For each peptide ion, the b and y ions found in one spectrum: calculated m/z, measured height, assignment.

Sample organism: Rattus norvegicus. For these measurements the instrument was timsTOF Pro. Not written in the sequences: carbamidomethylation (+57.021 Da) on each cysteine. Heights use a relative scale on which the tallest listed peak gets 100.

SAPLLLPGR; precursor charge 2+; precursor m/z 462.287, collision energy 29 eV
256.13: 6 (b(3)) / 329.19: 16 (y(3)) / 442.28: 36 (y(4)) / 482.30: 5 (b(5))
555.36: 100 (y(5)) / 668.45: 63 (y(6)) / 765.50: 33 (y(7)) / 836.54: 6 (y(8))

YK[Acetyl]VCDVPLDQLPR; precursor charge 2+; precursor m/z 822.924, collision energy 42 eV
272.17: 85 (y(2)) / 334.18: 56 (b(2)) / 385.26: 26 (y(3)) / 433.24: 53 (b(3))
513.31: 52 (y(4)) / 593.28: 26 (b(4)) / 628.34: 39 (y(5)) / 708.30: 87 (b(5))
741.43: 43 (y(6)) / 807.37: 55 (b(6)) / 838.48: 100 (y(7)) / 904.42: 14 (b(7))
937.55: 59 (y(8)) / 1017.51: 30 (b(8)) / 1052.57: 38 (y(9)) / 1132.53: 21 (b(9))
1212.60: 20 (y(10)) / 1311.67: 39 (y(11)) / 1373.68: 30 (b(11))

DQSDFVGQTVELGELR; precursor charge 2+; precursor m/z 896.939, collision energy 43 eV
288.20: 44 (y(2)) / 446.15: 62 (b(4)) / 474.27: 69 (y(4)) / 587.35: 27 (y(5))
593.22: 35 (b(5)) / 692.29: 40 (b(6)) / 716.39: 27 (y(6)) / 749.31: 50 (b(7))
815.46: 26 (y(7)) / 877.37: 53 (b(8)) / 916.51: 71 (y(8)) / 1044.57: 50 (y(9))
1077.48: 69 (b(10)) / 1101.59: 100 (y(10)) / 1200.66: 37 (y(11)) / 1206.53: 21 (b(11))
1347.73: 35 (y(12))

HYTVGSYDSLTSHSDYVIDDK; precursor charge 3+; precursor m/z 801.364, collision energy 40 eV
262.14: 60 (y(2)) / 301.13: 55 (b(2)) / 501.25: 15 (b(4)) / 589.32: 44 (y(5))
724.83: 83 (b(13)^2+) / 768.34: 44 (b(14)^2+) / 797.87: 60 (y(14)^2+) / 808.36: 22 (b(7))
867.41: 47 (y(7)) / 907.39: 31 (b(16)^2+) / 923.39: 33 (b(8)) / 951.42: 51 (y(17)^2+)
954.44: 33 (y(8)) / 956.92: 48 (b(17)^2+) / 1000.96: 28 (y(18)^2+) / 1010.42: 38 (b(9))
1051.48: 100 (y(19)^2+) / 1070.98: 42 (b(19)^2+) / 1091.50: 51 (y(9)) / 1128.49: 40 (b(20)^2+)
1178.53: 24 (y(10))

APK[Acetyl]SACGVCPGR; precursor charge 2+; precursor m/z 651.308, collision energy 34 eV
329.19: 75 (y(3)) / 339.20: 62 (b(3)) / 426.23: 92 (b(4)) / 489.22: 78 (y(4))
497.27: 100 (b(5)) / 588.29: 46 (y(5)) / 645.31: 94 (y(6)) / 657.30: 49 (b(6))
714.32: 24 (b(7)) / 805.34: 68 (y(7)) / 813.39: 81 (b(8)) / 876.38: 62 (y(8))
963.41: 58 (y(9)) / 973.42: 11 (b(9)) / 1133.52: 92 (y(10)) / 1230.57: 36 (y(11))

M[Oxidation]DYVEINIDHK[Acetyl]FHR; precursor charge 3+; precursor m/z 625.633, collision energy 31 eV
383.71: 53 (y(5)^2+) / 426.13: 55 (b(3)) / 441.22: 100 (y(6)^2+) / 459.25: 59 (y(3))
525.20: 85 (b(4)) / 554.79: 62 (y(8)^2+) / 611.33: 44 (y(9)^2+) / 629.35: 27 (y(4))
654.24: 43 (b(5)) / 675.85: 90 (y(10)^2+) / 725.38: 30 (y(11)^2+) / 766.41: 52 (y(5))
806.92: 57 (y(12)^2+) / 850.89: 65 (b(13)^2+) / 864.43: 59 (y(13)^2+) / 881.44: 74 (y(6))
994.52: 65 (y(7)) / 1108.56: 80 (y(8)) / 1109.48: 45 (b(9))

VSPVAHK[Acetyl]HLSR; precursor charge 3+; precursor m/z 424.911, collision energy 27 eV
262.15: 42 (y(2)) / 375.24: 53 (y(3)) / 410.23: 39 (y(6)^2+) / 445.75: 58 (y(7)^2+)
495.29: 32 (y(8)^2+) / 512.29: 74 (y(4)) / 543.81: 23 (y(9)^2+) / 587.33: 100 (y(10)^2+)
682.40: 54 (y(5)) / 819.46: 44 (y(6)) / 890.50: 7 (y(7)) / 989.56: 14 (y(8))

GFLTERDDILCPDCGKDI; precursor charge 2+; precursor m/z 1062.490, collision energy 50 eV
592.28: 64 (y(5)) / 804.36: 97 (y(7)) / 934.43: 60 (b(8)) / 964.39: 88 (y(8))
1047.51: 78 (b(9)) / 1077.47: 100 (y(9)) / 1160.59: 65 (b(10)) / 1320.63: 32 (b(11))
1532.70: 62 (b(13))

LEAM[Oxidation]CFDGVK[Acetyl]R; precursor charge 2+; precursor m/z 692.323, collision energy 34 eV
243.13: 93 (b(2)) / 314.17: 83 (b(3)) / 345.22: 82 (y(2)) / 444.29: 60 (y(3))
461.21: 37 (b(4)) / 501.31: 100 (y(4)) / 616.34: 34 (y(5)) / 621.24: 54 (b(5))
763.41: 33 (y(6)) / 768.31: 29 (b(6)) / 883.33: 37 (b(7)) / 923.44: 40 (y(7))
1039.42: 21 (b(9)) / 1070.48: 44 (y(8)) / 1141.51: 37 (y(9)) / 1209.53: 22 (b(10))
1270.56: 41 (y(10))

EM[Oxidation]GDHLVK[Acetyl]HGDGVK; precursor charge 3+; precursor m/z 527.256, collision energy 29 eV
277.09: 37 (b(2)) / 303.20: 26 (y(3)) / 306.66: 39 (y(6)^2+) / 391.71: 21 (y(7)^2+)
418.23: 20 (y(4)) / 441.25: 35 (y(8)^2+) / 475.25: 46 (y(5)) / 497.79: 51 (y(9)^2+)
566.32: 31 (y(10)^2+) / 586.19: 15 (b(5)) / 612.31: 76 (y(6)) / 623.83: 32 (y(11)^2+)
639.28: 34 (b(11)^2+) / 652.34: 100 (y(12)^2+) / 667.79: 31 (b(12)^2+) / 699.28: 20 (b(6))
717.33: 20 (b(13)^2+) / 725.86: 33 (y(13)^2+) / 782.42: 44 (y(7)) / 798.35: 24 (b(7))
881.48: 21 (y(8)) / 968.45: 21 (b(8)) / 994.57: 22 (y(9)) / 1105.51: 21 (b(9))

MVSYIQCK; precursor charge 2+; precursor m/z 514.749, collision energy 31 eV
307.14: 22 (y(2)) / 318.15: 22 (b(3)) / 435.20: 19 (y(3)) / 548.29: 11 (y(4))
711.35: 30 (y(5)) / 798.38: 100 (y(6)) / 897.45: 21 (y(7))

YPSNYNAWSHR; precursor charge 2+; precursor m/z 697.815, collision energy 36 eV
399.21: 39 (y(3)) / 585.29: 47 (y(4)) / 625.26: 56 (b(5)) / 656.33: 62 (y(5))
770.37: 100 (y(6)) / 810.34: 31 (b(7)) / 933.43: 53 (y(7)) / 996.42: 40 (b(8))
1047.48: 50 (y(8)) / 1134.51: 64 (y(9))

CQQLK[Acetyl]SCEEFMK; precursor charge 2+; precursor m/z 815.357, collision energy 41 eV
278.15: 22 (y(2)) / 289.10: 76 (b(2)) / 417.16: 35 (b(3)) / 425.22: 64 (y(3))
530.24: 50 (b(4)) / 554.26: 28 (y(4)) / 683.31: 22 (y(5)) / 700.34: 26 (b(5))
787.38: 49 (b(6)) / 843.34: 29 (y(6)) / 930.37: 100 (y(7)) / 1076.45: 8 (b(8))
1100.48: 29 (y(8)) / 1205.49: 16 (b(9)) / 1213.56: 22 (y(9)) / 1341.62: 23 (y(10))
1352.56: 19 (b(10)) / 1483.60: 3 (b(11))

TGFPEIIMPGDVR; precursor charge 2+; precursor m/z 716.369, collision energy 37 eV
306.14: 94 (b(3)) / 532.24: 49 (b(5)) / 543.29: 45 (y(5)) / 645.32: 58 (b(6))
674.33: 60 (y(6)) / 758.41: 68 (b(7)) / 787.41: 85 (y(7)) / 889.45: 25 (b(8))
900.50: 100 (y(8)) / 1029.54: 49 (y(9)) / 1126.59: 45 (y(10))